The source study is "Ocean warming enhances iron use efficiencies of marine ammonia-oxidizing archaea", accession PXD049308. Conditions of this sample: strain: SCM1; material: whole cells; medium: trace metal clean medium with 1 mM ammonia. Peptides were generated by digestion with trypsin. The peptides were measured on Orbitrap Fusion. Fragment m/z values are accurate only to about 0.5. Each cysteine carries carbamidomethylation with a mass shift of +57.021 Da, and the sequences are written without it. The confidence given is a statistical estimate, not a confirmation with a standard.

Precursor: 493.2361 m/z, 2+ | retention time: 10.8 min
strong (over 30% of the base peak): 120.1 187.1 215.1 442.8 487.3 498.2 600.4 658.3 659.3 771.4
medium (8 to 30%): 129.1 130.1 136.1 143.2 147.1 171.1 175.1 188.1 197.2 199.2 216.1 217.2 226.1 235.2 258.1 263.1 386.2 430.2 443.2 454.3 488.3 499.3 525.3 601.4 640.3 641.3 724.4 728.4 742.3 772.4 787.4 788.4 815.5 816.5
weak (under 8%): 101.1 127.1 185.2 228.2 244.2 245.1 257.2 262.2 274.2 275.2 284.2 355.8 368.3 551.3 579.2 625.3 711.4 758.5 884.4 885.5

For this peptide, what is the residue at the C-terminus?
K = lysine.

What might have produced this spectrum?
TPFDSYQK (prob. 99%)

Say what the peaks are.
120.1 [immonium F] | 129.1 [y1-H2O] | 136.1 [immonium Y] | 147.1 [y1] | 171.1 [a2] | 199.2 [b2] | 257.2 [y2-H2O] | 258.1 [y2-NH3] | 263.1 [y4++] | 275.2 [y2] | 442.8 [y7++] | 525.3 [y4] | 640.3 [y5] | 711.4 [b6] | 787.4 [y6] | 788.4 [y6 iso1] | 884.4 [y7]

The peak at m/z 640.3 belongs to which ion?
m/z 640.3 is y5: the last 5 residues (DSYQK), charge 1+.

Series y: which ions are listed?
y1, y2, y4, y5, y6 and y7.

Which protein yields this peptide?
Uncharacterized protein (Nmar_0271, A9A339), residues 78 to 85.

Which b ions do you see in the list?
b2 and b6.